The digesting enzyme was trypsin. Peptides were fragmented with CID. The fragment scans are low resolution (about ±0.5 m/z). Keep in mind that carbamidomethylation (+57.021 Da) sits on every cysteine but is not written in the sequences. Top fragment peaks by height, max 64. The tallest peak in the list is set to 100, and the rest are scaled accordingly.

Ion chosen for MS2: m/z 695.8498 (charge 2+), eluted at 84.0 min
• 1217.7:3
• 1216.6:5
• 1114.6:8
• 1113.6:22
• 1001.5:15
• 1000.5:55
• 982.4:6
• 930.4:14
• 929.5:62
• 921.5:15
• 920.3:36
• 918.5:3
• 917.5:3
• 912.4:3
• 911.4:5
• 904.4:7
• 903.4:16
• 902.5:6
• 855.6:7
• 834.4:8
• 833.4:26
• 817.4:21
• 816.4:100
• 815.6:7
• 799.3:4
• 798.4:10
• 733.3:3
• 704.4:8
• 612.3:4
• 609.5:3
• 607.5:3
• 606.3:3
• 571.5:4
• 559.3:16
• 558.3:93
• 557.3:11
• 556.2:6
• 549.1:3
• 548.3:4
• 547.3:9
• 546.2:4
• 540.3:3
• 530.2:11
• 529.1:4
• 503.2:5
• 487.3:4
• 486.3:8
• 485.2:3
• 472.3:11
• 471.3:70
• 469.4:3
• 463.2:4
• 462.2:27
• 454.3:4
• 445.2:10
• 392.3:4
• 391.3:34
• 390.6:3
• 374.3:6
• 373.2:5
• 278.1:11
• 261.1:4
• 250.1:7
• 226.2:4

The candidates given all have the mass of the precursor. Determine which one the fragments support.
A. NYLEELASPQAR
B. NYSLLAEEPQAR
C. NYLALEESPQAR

NYLALEESPQAR (C).

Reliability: 0.99
Peak identities: 816.4 y7, 558.3 y5, 471.3 y4, 929.5 y8, 1000.5 y9, 920.3 b8, 391.3 b3, 462.2 b4, 833.4 b7, 1113.6 y10, 817.4 y7 isotope, 903.4 b8-NH3, 559.3 y5 isotope, 1001.5 y9 isotope, 921.5 b8 isotope, 930.4 y8 isotope, 557.3 b5-H2O, 472.3 y4 isotope, 278.1 b2, 445.2 b4-NH3, 798.4 y7-H2O, 547.3 a5, 834.4 b7 isotope, 704.4 b6, 1114.6 y10 isotope, 904.4 b8-NH3 isotope, 250.1 a2, 982.4 y9-H2O, 902.5 b8-H2O, 373.2 b3-H2O, 1216.6 b11, 911.4 y8-H2O, 392.3 b3 isotope, 261.1 b2-NH3, 454.3 y4-NH3, 463.2 b4 isotope, 1217.7 b11 isotope, 540.3 y5-H2O